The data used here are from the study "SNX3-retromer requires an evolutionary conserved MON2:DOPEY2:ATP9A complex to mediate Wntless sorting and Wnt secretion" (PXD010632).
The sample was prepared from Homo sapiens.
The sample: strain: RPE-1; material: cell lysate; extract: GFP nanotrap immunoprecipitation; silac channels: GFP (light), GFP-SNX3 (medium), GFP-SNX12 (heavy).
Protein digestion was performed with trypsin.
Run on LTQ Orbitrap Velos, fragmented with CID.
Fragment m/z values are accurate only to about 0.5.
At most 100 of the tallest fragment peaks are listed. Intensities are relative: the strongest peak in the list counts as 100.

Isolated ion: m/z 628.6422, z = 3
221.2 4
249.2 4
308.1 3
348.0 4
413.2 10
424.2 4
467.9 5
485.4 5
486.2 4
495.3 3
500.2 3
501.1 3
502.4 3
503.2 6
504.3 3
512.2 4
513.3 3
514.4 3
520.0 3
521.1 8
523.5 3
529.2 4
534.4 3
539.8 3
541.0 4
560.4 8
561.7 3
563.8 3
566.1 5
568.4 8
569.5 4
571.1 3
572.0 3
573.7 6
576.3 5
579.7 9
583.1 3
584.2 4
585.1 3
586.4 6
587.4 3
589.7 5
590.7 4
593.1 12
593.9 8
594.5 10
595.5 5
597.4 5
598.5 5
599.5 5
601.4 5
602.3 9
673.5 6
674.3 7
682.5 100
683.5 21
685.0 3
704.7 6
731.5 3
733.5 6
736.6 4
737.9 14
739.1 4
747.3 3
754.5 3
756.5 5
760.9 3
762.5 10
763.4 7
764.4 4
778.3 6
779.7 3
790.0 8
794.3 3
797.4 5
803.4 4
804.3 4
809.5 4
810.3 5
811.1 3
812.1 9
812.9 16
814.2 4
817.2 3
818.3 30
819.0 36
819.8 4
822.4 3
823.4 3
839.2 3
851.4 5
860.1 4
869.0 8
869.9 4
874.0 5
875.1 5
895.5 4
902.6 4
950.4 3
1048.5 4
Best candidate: FTGSQPFGQGVEHATANK(+8.01) (99%)
Mods: a heavy SILAC label on K18
Theoretical neutral mass: 1882.9053 Da
Precursor mass error: -0.3 ppm
Explained intensity: 25%
Bond coverage: 8 of 17
From protein: Thrombospondin-1 (THBS1, P07996)
Species: Homo sapiens
Order not shown by the fragments: S4-Q5, P6-G8, G10-V11, E12-H13, A14-K18
Ion assignments: y5 512.2, y7 778.3, y13++ 682.5, y15++ 790.0, y16++ 818.3, y17+++ 579.7, b2 249.2, b8 822.4, b9 950.4